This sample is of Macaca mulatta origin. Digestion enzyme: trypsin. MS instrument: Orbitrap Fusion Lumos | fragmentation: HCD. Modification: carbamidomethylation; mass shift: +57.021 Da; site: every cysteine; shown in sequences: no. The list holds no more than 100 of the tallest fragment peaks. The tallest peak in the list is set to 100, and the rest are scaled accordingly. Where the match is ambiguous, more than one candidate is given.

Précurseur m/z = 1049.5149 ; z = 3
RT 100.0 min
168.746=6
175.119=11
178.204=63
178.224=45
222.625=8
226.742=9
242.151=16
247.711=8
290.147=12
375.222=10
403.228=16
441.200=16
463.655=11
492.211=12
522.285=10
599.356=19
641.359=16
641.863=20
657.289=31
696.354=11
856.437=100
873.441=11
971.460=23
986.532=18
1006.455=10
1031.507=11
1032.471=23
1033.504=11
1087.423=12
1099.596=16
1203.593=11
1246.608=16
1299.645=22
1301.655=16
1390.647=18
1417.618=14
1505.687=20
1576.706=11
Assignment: LQETSKWLLSQQQADGSFQDPCPVLDR, 99%
Chemical formula: C136H212N38O46S
Calculated monoisotopic mass: 3145.5139 Da
Error: +2.9 ppm
Share of listed intensity explained: 43%
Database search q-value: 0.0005
Stretches of unproven order: L1-Q2, E3-W7, S10-Q13, G16-S17, F18-Q19, P21-C22, P23-V24
Peak identities:
856.437	y7
971.460	y8
1505.687	y13
599.356	y5
986.532	b8
1390.647	y12
1099.596	b9
1246.608	y10
403.228	y3
242.151	b2
290.147	y2
1576.706	y14
873.441	b7
175.119	y1